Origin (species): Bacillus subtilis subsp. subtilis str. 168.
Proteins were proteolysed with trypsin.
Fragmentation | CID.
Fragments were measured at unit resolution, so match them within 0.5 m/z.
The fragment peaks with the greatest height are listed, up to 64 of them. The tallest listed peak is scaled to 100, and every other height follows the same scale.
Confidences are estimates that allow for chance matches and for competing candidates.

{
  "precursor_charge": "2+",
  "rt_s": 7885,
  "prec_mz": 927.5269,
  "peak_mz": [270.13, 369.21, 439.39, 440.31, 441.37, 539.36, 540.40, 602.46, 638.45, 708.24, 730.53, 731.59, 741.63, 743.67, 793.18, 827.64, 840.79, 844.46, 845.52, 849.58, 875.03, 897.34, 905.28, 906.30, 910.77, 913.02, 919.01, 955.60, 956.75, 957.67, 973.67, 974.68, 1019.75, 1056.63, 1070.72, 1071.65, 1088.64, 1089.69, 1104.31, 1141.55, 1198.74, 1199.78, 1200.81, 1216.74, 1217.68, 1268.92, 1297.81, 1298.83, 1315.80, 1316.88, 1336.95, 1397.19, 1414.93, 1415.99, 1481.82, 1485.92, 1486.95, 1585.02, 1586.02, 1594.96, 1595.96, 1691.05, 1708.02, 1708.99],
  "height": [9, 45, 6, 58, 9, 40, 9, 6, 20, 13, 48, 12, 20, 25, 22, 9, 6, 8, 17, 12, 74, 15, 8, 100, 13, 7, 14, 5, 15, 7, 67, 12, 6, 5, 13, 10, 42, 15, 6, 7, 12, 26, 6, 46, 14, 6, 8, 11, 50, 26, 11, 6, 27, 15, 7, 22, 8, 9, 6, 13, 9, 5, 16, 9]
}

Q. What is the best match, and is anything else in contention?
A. [+43.0058]-LIVAVVQDQDSNRLLK (probable)

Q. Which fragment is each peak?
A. 270.13 = b(2) | 369.21 = b(3) | 440.31 = b(4) | 441.37 = b(4) M+1 | 539.36 = b(5) | 540.40 = b(5) M+1 | 638.45 = b(6) | 708.24 = y(12)(2+) | 730.53 = y(6) | 731.59 = y(6) M+1 | 741.63 = b(13)(2+) | 743.67 = y(13)(2+) | 793.18 = y(14)(2+) | 827.64 = y(7)-H2O | 840.79 = y(15)-H2O(2+) | 845.52 = y(7) | 849.58 = y(15)(2+) | 955.60 = y(8)-H2O | 973.67 = y(8) | 974.68 = y(8) M+1 | 1070.72 = y(9)-H2O | 1088.64 = y(9) | 1089.69 = y(9) M+1 | 1198.74 = y(10)-H2O | 1216.74 = y(10) | 1217.68 = y(10) M+1 | 1298.83 = y(11)-NH3 | 1315.80 = y(11) | 1316.88 = y(11) M+1 | 1414.93 = y(12) | 1415.99 = y(12) M+1 | 1481.82 = b(13) | 1485.92 = y(13) | 1486.95 = y(13) M+1 | 1585.02 = y(14) | 1586.02 = y(14) M+1 | 1594.96 = b(14) | 1595.96 = b(14) M+1 | 1691.05 = b(15)-NH3 | 1708.02 = b(15) | 1708.99 = b(15) M+1

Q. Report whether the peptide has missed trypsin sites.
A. Uncut after R13; total 1.

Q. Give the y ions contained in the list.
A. y6, y7, y8, y9, y10, y11, y12, y13, y14 and y15.

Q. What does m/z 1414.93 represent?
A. m/z 1414.93, ion y(12), the last 12 residues (VVQDQDSNRLLK), charge 1+.

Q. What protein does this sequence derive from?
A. Cyclic di-AMP receptor A (darA, P37538), residues 3 to 18.